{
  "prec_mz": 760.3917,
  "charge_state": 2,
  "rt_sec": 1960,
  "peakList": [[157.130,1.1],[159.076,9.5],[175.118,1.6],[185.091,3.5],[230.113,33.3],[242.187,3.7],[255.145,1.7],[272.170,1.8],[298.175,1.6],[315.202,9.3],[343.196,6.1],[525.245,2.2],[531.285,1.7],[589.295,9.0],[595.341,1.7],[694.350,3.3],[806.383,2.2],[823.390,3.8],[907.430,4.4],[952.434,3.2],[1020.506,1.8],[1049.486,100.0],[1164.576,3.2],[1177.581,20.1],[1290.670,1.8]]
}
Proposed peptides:
#1 SAAIKPEEYTASPR	99%
Mods: none
Elemental formula: C66H106N18O23
Monoisotopic mass: 1518.7678 Da
Cleavages seen: 10 of 13
Order not fixed by the main ion series: S1-A2, T10-S12
What each peak is:
159.076: b2
175.118: y1
185.091: internal-SP
230.113: b3
242.187: internal-IK
255.145: y2-NH3
272.170: y2
315.202: a4
343.196: b4
525.245: y9 2+
531.285: y5
589.295: y10 2+
694.350: y6
823.390: y7
952.434: y8
1049.486: y9
1177.581: y10
1290.670: y11

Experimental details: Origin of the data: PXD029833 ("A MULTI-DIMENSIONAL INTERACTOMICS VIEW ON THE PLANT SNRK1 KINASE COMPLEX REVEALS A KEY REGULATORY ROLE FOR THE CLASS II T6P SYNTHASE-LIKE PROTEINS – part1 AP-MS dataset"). The biological material was derived from Arabidopsis thaliana. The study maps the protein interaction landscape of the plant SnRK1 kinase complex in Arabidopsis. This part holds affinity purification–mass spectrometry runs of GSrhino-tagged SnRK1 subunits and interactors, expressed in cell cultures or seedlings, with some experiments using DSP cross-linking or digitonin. The peptides result from digestion with trypsin.